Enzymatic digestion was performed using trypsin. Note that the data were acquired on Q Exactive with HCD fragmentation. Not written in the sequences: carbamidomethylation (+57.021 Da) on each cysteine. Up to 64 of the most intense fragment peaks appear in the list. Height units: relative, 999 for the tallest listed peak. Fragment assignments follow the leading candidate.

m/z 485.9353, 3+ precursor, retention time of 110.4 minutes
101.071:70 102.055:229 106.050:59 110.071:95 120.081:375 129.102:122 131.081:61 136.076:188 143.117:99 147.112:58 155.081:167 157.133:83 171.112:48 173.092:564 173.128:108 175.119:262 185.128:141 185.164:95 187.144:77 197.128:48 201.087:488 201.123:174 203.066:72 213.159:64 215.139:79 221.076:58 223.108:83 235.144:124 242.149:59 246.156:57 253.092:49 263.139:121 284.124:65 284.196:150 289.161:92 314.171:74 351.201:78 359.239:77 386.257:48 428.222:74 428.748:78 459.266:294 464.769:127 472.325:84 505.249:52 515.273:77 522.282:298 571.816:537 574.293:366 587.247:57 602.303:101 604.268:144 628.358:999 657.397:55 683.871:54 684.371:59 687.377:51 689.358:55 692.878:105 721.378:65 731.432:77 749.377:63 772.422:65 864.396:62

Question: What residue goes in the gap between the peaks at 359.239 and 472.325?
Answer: The gap amounts to 113.086; the matching residue is leucine or isoleucine (L/I) at residue mass 113.084.

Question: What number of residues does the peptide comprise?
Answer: Its length is 13 residues.

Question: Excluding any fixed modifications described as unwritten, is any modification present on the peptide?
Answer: No, none to report.

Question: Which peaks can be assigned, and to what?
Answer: 175.119 (y1); 246.156 (y2); 359.239 (y3); 472.325 (y4); 657.397 (y6); 464.769 (y8^2); 522.282 (y9^2); 571.816 (y10^2); 628.358 (y11^2); 692.878 (y12^2); 201.087 (b2); 314.171 (b3); 684.371 (b6); 683.871 (y12-H2O^2); 173.092 (a2); 157.133 (int LA-CO); 185.128 (int LA); 185.164 (int LV-CO); 213.159 (int LV); 242.149 (int QL); 101.071 (imm Q); 102.055 (imm E)

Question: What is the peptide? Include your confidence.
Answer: AELVDRDGQLLAR
How sure: near certain, 99%

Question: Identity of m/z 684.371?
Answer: m/z 684.371 is due to b6, that is, the first 6 residues (AELVDR), charge 1+.

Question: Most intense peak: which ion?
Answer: m/z 628.358 represents y11^2, namely the last 11 residues (LVDRDGQLLAR), charge 2+.

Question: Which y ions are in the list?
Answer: y1, y2, y3, y4, y6, y8, y9, y10, y11 and y12.

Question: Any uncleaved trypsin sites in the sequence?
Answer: 1 altogether: after R6.